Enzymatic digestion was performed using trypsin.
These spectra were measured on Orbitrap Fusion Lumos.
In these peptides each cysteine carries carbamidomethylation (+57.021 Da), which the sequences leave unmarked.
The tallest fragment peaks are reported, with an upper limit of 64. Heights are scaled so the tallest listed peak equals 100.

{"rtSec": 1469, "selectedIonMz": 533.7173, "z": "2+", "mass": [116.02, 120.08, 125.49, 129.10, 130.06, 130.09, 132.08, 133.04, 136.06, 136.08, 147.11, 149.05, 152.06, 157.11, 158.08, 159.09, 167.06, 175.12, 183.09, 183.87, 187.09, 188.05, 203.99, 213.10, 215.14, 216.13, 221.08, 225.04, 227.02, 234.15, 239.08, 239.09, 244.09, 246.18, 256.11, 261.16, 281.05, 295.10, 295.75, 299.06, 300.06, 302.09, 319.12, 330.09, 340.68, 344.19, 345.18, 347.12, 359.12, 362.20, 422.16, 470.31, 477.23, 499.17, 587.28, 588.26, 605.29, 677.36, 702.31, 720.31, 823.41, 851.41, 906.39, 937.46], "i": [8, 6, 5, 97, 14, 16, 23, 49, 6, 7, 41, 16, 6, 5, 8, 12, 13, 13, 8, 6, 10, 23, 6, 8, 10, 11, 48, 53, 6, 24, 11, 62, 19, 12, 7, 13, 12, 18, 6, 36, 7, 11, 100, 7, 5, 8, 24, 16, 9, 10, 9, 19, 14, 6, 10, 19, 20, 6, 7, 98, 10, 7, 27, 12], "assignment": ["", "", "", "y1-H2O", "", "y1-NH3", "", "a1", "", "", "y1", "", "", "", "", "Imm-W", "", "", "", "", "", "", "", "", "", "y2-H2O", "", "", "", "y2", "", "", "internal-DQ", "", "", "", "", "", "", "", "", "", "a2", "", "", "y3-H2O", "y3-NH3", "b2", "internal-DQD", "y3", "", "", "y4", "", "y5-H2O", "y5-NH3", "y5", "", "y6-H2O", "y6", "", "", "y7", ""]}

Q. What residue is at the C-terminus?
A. K, lysine.

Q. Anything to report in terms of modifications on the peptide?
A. Nope.

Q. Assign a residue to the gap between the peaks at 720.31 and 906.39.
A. gap=186.08; residue=tryptophan (W); residue mass=186.08

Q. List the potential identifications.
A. CWDQDQSK (0.99)

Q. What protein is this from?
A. Protein kinase, putative (EHI_103810, C4LVM3), residues 375 to 382.

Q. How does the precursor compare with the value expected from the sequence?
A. The error is +1.4 ppm relative to the theoretical m/z of 533.7166.

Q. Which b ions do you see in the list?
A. b2.

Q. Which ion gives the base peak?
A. The signal at m/z 319.12 corresponds to a2, namely the first 2 residues (CW), charge 1+, minus CO.